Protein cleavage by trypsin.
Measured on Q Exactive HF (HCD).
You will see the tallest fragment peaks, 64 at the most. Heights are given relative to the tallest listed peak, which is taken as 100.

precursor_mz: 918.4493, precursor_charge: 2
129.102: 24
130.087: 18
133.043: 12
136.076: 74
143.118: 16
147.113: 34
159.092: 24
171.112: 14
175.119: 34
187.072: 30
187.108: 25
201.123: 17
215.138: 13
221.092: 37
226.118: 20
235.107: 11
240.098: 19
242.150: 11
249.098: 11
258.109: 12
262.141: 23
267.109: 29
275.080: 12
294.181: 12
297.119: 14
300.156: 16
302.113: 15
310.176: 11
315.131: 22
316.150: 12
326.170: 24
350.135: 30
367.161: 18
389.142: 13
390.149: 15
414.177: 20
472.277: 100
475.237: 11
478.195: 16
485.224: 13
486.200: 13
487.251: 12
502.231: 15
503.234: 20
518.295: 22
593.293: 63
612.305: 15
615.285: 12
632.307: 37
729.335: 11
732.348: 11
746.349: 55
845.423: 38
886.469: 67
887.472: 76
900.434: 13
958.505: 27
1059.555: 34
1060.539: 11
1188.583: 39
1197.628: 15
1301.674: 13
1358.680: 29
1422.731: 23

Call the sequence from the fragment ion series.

The precursor, m/z 918.4493 with charge state 2+, has neutral mass 1834.884 Da.

From a start of water plus a proton (19.018), the y ions read from the C-terminal end:
y1 147.113: +128.095 = K
y2 262.141: +115.028 = D
y4 472.277: +210.136 = a gap that could be L/I + P
y5 632.307: +160.030 = C(+57.02)
y6 746.349: +114.042 = N
y7 845.423: +99.074 = V
y8 958.505: +113.082 = L/I
y9 1059.555: +101.050 = T
y10 1188.583: +129.028 = E
y11 1301.674: +113.091 = L/I
y12 1358.680: +57.006 = G
Mass difference, last y ion to MH+: 477.21 = a gap (residues unknown)

Reading the b ions from the N-terminus, with a proton (1.007) as the start:
b2 221.092: +220.085 = a gap that could be G + Y
b3 350.135: +129.043 = E
b4 478.195: +128.060 = Q

Putting the steps together: [gap 220.085]EQGLETLVNC(+57.02)[gap 210.136]DK. This is not a full sequence. Each L may be isoleucine.

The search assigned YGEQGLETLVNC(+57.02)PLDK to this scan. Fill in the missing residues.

YG weighs 220.085, for the gap of 220.085.
PL weighs 210.137, for the gap of 210.136.
Calculated mass 1834.877 Da; observed 1834.884 Da.

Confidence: 99%
Peak identities:
* 129.102 = y1-H2O
* 130.087 = y1-NH3
* 133.043 = Imm-C(cam)
* 136.076 = Imm-Y
* 143.118 = internal GL-CO
* 147.113 = y1
* 171.112 = internal GL
* 187.072 = internal GE
* 215.138 = internal TL
* 221.092 = b2
* 240.098 = internal EQ-H2O
* 258.109 = internal EQ
* 262.141 = y2
* 275.080 = internal NC(+57.02)
* 297.119 = internal GEQ-H2O
* 300.156 = internal GLE
* 315.131 = internal GEQ
* 326.170 = internal PLD
* 350.135 = b3
* 472.277 = y4
* 478.195 = b4
* 486.200 = internal C(+57.02)PLD
* 615.285 = y5-NH3
* 632.307 = y5
* 729.335 = y6-NH3
* 746.349 = y6
* 845.423 = y7
* 958.505 = y8
* 1059.555 = y9
* 1188.583 = y10
* 1301.674 = y11
* 1358.680 = y12